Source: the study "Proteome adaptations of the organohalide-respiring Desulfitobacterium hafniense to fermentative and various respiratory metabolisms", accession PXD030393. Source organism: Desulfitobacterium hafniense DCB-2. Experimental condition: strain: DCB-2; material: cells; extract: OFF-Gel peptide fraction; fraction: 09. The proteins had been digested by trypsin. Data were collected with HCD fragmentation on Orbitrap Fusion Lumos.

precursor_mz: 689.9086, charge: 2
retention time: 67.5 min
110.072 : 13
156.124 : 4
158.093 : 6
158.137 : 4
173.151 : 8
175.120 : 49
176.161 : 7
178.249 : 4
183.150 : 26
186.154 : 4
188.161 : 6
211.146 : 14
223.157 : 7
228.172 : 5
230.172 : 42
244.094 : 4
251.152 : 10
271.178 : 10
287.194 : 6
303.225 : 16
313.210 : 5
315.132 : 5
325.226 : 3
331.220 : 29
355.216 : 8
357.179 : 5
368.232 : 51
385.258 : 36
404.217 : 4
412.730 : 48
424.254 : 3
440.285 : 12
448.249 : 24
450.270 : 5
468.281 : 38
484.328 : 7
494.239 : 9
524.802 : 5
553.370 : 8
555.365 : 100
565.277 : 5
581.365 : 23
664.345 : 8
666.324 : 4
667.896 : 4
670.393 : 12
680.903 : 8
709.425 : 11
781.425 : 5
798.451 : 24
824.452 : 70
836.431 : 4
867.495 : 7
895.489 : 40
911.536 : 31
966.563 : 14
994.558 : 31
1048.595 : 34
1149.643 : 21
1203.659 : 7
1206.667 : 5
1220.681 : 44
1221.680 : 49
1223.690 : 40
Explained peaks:
175.120 y1
385.258 y3
484.328 y4
555.365 y5
670.393 y6
798.451 y7
911.536 y8
1048.595 y9
524.802 y9^2+
331.220 b1
468.281 b2
581.365 b3
709.425 b4
824.452 b5
412.730 b5^2+
895.489 b6
448.249 b6^2+
994.558 b7
158.093 y1-17
271.178 y2-17
368.232 y3-17
781.425 y7-17
450.270 b2-18
404.217 b5-17^2+
303.225 a1
440.285 a2
553.370 a3
867.495 a6
966.563 a7
680.903 precursor-18^2+
183.150 int. PI-28
211.146 int. PI
223.157 int. HL-28
244.094 int. QD
251.152 int. HL
315.132 int. QDA
357.179 int. LQD
494.239 int. HLQD
110.072 imm. H
230.172 intact tag
Candidate sequences:
  [+229.1629]-THLQDAVPIR | almost certain, 99%
Mods: a TMT 6/10/11-plex tag on the N-terminus
Elemental formula: C58[13C]4H104N17[15N]O17
Calculated mass: 1377.7931 Da
Precursor error: +6.9 ppm
Matched intensity: 78%
Cleavages seen: 8 of 9
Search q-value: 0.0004
Protein's organism: Desulfitobacterium hafniense